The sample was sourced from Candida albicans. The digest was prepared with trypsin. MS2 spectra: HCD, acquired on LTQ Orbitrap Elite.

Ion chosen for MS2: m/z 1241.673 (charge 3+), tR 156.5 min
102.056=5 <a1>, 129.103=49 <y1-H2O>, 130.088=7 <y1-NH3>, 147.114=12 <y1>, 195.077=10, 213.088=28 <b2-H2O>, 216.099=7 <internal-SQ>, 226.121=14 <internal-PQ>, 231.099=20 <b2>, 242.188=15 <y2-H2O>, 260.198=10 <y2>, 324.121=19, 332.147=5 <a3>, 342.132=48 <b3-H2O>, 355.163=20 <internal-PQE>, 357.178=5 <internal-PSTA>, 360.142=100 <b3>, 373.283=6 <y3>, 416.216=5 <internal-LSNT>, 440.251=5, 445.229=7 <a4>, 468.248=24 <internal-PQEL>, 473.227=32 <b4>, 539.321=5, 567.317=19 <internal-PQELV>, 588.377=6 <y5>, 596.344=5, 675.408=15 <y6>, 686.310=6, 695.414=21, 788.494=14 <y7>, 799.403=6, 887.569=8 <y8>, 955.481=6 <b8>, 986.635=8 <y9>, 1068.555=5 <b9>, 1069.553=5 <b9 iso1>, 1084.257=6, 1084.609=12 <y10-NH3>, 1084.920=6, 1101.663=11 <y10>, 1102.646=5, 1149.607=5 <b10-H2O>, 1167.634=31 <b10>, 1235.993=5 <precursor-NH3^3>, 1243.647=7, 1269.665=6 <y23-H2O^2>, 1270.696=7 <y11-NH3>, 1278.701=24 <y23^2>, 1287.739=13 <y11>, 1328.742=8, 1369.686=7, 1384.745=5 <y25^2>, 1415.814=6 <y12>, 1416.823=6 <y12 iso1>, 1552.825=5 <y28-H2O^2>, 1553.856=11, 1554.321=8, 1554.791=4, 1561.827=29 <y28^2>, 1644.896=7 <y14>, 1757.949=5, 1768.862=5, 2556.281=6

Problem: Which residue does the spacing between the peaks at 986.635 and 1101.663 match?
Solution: It works out to 115.028, which fits aspartate (D) (residue mass 115.027).

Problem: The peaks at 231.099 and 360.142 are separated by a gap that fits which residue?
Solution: The distance between the peaks is 129.043, which fits the residue mass of glutamate (E), 129.043.

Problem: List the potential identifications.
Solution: (ac)-STEIKPQELVPSTASQNLLNDKWDVVLSNTLIK (prob. 99%)